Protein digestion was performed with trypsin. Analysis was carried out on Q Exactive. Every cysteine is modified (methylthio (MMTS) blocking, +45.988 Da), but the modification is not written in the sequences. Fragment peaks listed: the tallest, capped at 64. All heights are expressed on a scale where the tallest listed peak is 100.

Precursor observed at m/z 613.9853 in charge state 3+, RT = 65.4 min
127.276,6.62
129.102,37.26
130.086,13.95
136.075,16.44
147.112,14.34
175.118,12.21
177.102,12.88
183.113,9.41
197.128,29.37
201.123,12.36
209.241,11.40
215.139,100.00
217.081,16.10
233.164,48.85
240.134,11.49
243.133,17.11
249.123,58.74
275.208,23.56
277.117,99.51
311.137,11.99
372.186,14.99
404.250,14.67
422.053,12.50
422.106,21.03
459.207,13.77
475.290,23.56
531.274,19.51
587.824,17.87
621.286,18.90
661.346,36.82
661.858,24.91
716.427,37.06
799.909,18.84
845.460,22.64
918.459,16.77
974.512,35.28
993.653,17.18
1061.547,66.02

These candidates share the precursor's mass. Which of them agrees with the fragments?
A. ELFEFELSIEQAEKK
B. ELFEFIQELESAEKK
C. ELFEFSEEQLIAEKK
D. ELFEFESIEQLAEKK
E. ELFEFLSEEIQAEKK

(E)

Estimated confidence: confident
Fragment annotation: y1-H2O at 129.102, y1-NH3 at 130.086, y1 at 147.112, internal LS-H2O at 183.113, internal LS at 201.123, a2 at 215.139, internal SE at 217.081, b2 at 243.133, internal FE-CO at 249.123, y2 at 275.208, internal FE at 277.117, b3-H2O at 372.186, y3 at 404.250, internal LSEE at 459.207, y4 at 475.290, y9^2 at 531.274, y10^2 at 587.824, y11^2 at 661.346, y6 at 716.427, y7 at 845.460, y8 at 974.512, y9 at 1061.547